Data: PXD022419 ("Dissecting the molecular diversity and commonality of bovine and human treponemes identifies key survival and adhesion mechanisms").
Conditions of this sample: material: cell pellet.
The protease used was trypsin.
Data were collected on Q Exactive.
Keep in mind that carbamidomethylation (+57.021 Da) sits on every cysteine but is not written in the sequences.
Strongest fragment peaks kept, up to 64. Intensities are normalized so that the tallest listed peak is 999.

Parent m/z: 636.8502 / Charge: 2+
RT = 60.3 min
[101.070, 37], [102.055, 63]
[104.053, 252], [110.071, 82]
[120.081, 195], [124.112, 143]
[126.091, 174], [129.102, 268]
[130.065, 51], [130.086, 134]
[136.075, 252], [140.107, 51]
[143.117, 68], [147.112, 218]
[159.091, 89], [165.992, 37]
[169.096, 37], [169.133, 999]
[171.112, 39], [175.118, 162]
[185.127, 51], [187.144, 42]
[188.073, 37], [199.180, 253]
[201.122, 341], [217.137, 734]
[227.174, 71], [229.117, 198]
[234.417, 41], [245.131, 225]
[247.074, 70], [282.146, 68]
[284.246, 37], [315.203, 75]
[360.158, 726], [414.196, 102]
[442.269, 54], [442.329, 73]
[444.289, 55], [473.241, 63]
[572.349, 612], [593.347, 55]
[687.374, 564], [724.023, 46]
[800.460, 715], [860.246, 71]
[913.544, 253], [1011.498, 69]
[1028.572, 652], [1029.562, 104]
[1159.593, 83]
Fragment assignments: [(217.137, "a2"), (360.158, "b3"), (800.460, "y6"), (1028.572, "y8"), (572.349, "y4"), (687.374, "y5"), (201.122, "int(DI-CO)"), (913.544, "y7"), (199.180, "int(IL-CO)"), (104.053, "immonium M"), (245.131, "b2"), (229.117, "int(DI)"), (126.091, "immonium K(ac)-NH3"), (175.118, "y1"), (414.196, "int(DQK[+42.0106])"), (227.174, "int(IL)"), (247.074, "int(MD)"), (143.117, "immonium K(ac)"), (473.241, "b4"), (444.289, "y3"), (101.070, "immonium Q")]
Top candidate: LMDILDQK[+42.0106]VR
Confidence in the match: 0.90
PTMs: acetylation on K8
Elemental formula: C55H97N15O17S
Calculated monoisotopic mass: 1271.6908 Da
Mass error: -3.9 ppm
Protein match: Ribosomal subunit interface protein (HMPREF9195_00081, A0AA87NT90)
Location: 76-85